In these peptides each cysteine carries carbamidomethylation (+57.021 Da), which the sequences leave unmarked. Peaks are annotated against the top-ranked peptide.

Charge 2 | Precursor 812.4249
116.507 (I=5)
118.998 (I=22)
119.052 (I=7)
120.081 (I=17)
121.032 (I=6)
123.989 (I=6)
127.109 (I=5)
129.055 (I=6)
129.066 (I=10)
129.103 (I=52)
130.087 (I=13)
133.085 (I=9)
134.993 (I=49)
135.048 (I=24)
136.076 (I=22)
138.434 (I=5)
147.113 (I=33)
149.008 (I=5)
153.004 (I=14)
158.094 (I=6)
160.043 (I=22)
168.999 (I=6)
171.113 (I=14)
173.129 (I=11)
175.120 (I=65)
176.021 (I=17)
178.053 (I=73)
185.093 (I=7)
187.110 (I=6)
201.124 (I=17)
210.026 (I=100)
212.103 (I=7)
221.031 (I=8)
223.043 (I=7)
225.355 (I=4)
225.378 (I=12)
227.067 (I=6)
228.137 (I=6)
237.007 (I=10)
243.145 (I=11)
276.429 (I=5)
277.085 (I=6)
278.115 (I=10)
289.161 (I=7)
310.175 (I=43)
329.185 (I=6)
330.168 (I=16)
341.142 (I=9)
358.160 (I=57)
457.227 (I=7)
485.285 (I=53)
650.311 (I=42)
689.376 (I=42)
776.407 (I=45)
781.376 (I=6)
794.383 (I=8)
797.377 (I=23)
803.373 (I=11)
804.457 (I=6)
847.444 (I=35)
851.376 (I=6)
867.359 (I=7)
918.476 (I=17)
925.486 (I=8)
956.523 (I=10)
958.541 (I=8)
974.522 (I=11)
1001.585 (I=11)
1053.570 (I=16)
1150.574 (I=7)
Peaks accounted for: 147.113 is y1 +K, 310.175 is y2 +Y, 650.311 is y6, 797.377 is y7 +F, 1053.570 is y9 +KK, 358.160 is b3 +[+42.0106]-SDL, 457.227 is b4 +V, 974.522 is b8, 129.103 is y1-18, 130.087 is y1-17, 1150.574 is y10-17, 227.067 is b2-18, 956.523 is b8-18, 330.168 is a3, 341.142 is int(PAGD), 120.081 is imm F, 136.076 is imm Y
Plausible peptides:
#1 [+42.0106]-SDLVNKKFPAGDYK (very strong)
Error: +3.0 ppm
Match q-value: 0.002
Source protein: Peroxiredoxin AHP1 (AHP1, P38013)
Location: 2-15
Organism: Saccharomyces cerevisiae
Residues whose order the peaks leave open: S1-L3, P9-D12

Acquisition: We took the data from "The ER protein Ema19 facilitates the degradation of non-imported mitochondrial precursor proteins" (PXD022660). The study covers Chlamydomonas reinhardtii and Saccharomyces cerevisiae. Conditions of this sample: material: cell lysate; medium: full medium with 2% glucose; extract: GFP-Trap co-immunoprecipitation, on-bead tryptic digest. Proteins were proteolysed with trypsin. MS used: Q Exactive HF. Processing: isotope clusters collapsed and converted to charge 1; other peaks left as measured.